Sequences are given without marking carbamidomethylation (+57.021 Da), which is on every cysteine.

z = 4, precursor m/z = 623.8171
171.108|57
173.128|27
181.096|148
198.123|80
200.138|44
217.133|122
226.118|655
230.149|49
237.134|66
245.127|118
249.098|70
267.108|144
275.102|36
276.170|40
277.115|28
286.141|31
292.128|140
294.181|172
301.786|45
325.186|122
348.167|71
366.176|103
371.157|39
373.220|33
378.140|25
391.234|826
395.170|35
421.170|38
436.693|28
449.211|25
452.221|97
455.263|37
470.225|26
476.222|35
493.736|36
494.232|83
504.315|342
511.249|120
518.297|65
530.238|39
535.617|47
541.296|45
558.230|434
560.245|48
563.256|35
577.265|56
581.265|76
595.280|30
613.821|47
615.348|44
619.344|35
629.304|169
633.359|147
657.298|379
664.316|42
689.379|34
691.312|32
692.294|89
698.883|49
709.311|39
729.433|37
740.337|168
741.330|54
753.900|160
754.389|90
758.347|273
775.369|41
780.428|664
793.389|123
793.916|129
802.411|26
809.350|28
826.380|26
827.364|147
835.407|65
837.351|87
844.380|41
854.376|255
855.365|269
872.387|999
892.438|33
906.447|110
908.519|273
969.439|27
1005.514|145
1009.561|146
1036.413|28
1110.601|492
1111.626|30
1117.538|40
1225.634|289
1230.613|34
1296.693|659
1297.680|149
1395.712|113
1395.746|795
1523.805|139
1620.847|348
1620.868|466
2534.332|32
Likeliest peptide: YQEHVTNPQVADTTKFELPFK
ID confidence: firm, 99%
Runners-up: none in contention
Mods: none; Molecular formula: C114H170N28O35; Theoretical neutral mass: 2491.2383 Da; Mass error: +0.4 ppm; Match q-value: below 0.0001; From protein: Serine hydrolase domain-containing protein (SMACR_03778, A0A8S8ZE55)
Identified fragments:
internal PQ-CO: 198.123
internal PF-CO: 217.133
internal PQ: 226.118
internal TK: 230.149
internal HV: 237.134
internal PF: 245.127
internal EH-H2O: 249.098
internal EH: 267.108
b2-NH3: 275.102
y2-H2O: 276.170
internal FE: 277.115
internal VAD: 286.141
b2: 292.128
y2: 294.181
internal PQV: 325.186
internal EHV-H2O: 348.167
internal EHV: 366.176
b6-NH3 2+: 371.157
y3-H2O: 373.220
y3: 391.234
b3: 421.170
b7 2+: 436.693
internal HVTN: 452.221
b8-H2O 2+: 476.222
internal QEHV: 494.232
y4: 504.315
internal PQVAD: 511.249
internal KFEL: 518.297
b4: 558.230
y5-H2O: 615.348
a5: 629.304
y5: 633.359
b5: 657.298
y12-H2O 2+: 689.379
b6-H2O: 740.337
y13-NH3 2+: 753.900
b6: 758.347
y6: 780.428
y14-NH3 2+: 802.411
b7-H2O: 854.376
b7-NH3: 855.365
b7: 872.387
y7: 908.519
b8: 969.439
y8: 1009.561
y10: 1225.634
y11: 1296.693
y12: 1395.746
y13: 1523.805
y14: 1620.868

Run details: The sample analysed here came from Sordaria macrospora. Sample details: strain: R19027 (wild type); genotype: wild type; genome: PRJNA391581; material: mycelium; time: 7 days; medium: BMM liquid medium; method: trypsin digestion, pH 8. Proteins were digested with trypsin.